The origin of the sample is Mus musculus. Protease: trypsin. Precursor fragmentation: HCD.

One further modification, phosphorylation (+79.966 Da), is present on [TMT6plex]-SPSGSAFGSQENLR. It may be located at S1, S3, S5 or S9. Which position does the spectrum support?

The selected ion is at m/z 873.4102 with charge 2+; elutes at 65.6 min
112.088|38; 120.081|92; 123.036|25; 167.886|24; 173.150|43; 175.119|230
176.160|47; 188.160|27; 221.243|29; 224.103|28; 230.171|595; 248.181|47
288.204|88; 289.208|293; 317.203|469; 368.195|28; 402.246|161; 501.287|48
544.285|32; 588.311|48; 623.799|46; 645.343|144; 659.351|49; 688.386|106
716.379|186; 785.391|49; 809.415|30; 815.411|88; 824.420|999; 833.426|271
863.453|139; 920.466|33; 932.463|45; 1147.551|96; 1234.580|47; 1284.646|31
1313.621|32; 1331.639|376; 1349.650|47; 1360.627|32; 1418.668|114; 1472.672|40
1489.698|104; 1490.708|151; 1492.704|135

S9 fits b5 at 645.343, b6 at 716.379 and b7 at 863.453; the alternative, S5, fails to. b5 at 645.343, b6 at 716.379 and b7 at 863.453 will fit S9 but will not fit S3. A modification at S9 accounts for b1 at 317.203, b5 at 645.343 and b6 at 716.379, whereas one at S1 does not. The site of modification is S9; the peptide is [TMT6plex]-SPSGSAFGS[Phospho]QENLR.

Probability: 99%
Ion assignments: parent-H3PO4^2 = 824.420, whole tag = 230.171, b1 = 317.203, y13-H3PO4 = 1331.639, a1 = 289.208, y1 = 175.119, b6 = 716.379, y3 = 402.246, b5 = 645.343, b7 = 863.453, a6 = 688.386, y11-H3PO4 = 1147.551, imm F = 120.081, y2 = 288.204, y7-H3PO4 = 785.391, y5 = 659.351, b3 = 501.287, y12-H3PO4 = 1234.580, y8-H3PO4 = 932.463, imm R-NH3 = 112.088, b8 = 920.466, b12-H3PO4 = 1360.627